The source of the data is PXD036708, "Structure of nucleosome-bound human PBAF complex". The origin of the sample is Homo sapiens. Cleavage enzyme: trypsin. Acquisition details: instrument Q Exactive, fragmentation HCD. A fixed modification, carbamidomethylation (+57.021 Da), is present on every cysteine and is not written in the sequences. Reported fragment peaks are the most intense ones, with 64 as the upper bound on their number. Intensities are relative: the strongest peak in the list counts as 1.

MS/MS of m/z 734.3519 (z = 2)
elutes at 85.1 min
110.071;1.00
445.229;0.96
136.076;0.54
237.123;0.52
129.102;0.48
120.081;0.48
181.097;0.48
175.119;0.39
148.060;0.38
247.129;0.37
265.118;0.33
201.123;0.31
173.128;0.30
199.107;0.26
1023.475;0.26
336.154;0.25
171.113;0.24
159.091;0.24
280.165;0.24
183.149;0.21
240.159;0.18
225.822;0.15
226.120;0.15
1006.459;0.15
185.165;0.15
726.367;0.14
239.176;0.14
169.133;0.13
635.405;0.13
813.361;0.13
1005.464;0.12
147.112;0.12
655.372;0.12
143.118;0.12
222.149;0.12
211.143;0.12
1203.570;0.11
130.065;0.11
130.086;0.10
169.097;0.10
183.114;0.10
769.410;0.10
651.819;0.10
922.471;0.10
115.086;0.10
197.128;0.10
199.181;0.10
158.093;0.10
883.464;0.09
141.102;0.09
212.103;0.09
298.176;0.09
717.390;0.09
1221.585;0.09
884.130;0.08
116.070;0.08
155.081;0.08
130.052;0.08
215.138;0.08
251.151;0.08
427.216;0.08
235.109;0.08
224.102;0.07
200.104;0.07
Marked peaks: y4 = 445.229 | imm Y = 136.076 | a2 = 237.123 | imm F = 120.081 | y1 = 148.060 | y2 = 247.129 | b2 = 265.118 | b9 = 1023.475 | b3 = 336.154 | int PTV-H2O = 280.165 | b9-NH3 = 1006.459 | b9-H2O = 1005.464 | y6 = 655.372 | y7 = 769.410 | int PTV = 298.176 | b11 = 1221.585 | y1-H2O = 130.052 | y4-H2O = 427.216
Sequence: TYAFSENPLPTVE
ID confidence: very high, 99%
Mods: none
Elemental formula: C67H98N14O23
Theoretical neutral mass: 1466.6929 Da
Mass error: -2.5 ppm
Matched intensity: 40%
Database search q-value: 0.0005
From protein: SWI/SNF-related matrix-associated actin-dependent regulator of chromatin subfamily B member 1 (SMARCB1, Q12824)
Protein positions: 325-337
Protein's organism: Homo sapiens
Stretches of unproven order: T1-Y2, F4-E6, P8-L9, P10-T11